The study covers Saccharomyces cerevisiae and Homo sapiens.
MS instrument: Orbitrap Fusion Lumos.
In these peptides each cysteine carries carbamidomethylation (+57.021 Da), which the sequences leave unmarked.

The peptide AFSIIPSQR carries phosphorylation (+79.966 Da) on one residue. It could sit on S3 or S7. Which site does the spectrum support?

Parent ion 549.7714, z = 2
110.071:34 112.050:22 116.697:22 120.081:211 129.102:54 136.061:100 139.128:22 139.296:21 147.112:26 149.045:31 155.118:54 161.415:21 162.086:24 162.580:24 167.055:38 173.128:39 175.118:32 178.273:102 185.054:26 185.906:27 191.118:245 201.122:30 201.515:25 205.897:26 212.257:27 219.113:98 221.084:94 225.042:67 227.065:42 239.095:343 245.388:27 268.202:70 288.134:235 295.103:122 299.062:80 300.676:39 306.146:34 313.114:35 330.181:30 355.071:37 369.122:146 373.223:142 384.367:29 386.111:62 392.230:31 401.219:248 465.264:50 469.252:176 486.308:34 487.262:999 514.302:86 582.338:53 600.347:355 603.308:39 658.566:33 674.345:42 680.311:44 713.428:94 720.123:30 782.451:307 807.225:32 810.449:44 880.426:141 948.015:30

There is a fit between y4 at 487.262, y5 at 600.347 and y6 at 713.428 and S3, and none between y4 at 487.262, y5 at 600.347 and y6 at 713.428 and S7. S3 is the site: AFS(+79.97)IIPSQR.

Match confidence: almost certain
Fragment ions: 175.118 y1, 487.262 y4, 600.347 y5, 300.676 y5++, 713.428 y6, 880.426 y7, 219.113 b2, 386.111 b3, 469.252 y4-H2O, 582.338 y5-H2O, 782.451 y7-H3PO4, 465.264 y8-H3PO4++, 288.134 b3-H3PO4, 401.219 b4-H3PO4, 514.302 b5-H3PO4, 191.118 a2, 120.081 imm. F